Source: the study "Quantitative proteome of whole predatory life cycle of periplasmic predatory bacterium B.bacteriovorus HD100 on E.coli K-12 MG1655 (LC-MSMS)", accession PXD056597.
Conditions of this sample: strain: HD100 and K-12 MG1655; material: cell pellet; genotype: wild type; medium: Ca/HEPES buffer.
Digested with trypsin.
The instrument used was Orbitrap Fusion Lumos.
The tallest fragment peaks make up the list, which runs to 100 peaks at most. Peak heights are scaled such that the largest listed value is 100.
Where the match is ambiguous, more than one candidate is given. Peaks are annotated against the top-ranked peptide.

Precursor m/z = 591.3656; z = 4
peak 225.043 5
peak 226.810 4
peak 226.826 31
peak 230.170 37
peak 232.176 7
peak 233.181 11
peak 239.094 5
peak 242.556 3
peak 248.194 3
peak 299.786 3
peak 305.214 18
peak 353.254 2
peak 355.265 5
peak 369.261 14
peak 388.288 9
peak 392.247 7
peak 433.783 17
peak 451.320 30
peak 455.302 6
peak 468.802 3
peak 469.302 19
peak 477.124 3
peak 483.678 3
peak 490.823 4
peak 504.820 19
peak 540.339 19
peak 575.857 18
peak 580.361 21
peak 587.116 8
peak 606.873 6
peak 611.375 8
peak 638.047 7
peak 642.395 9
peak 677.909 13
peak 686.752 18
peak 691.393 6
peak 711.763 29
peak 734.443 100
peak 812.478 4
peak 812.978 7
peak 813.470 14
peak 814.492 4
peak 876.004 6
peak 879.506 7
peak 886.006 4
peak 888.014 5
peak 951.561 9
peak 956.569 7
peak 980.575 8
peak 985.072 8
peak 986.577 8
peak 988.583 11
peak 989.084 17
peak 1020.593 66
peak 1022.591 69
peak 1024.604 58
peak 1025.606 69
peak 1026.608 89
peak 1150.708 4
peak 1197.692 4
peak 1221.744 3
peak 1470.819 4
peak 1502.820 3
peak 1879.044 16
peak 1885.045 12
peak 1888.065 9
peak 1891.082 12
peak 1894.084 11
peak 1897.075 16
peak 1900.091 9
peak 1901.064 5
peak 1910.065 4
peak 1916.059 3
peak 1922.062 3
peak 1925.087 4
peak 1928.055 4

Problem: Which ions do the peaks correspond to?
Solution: 451.320 y1 +K(tmtpro), 580.361 y2 +E, 606.873 y5++ +AK(tmtpro)E, 642.395 y6++ +A, 677.909 y7++ +A, 813.470 y10++ +EAA, 369.261 b1++ +(tmtpro)-K(tmtpro), 433.783 b2++ +E, 469.302 b3++ +A, 504.820 b4++ +A, 540.339 b5++ +A, 1150.708 b6 +A, 575.857 b6++, 1221.744 b7 +A, 611.375 b7++, 956.569 b10++ +K(tmtpro)EE, 638.047 b10+++, 691.393 y3-H2O, 305.214 whole tag

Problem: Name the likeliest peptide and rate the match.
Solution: (tmtpro)-K(tmtpro)EAAAAAK(tmtpro)EEK(tmtpro), probability 0.99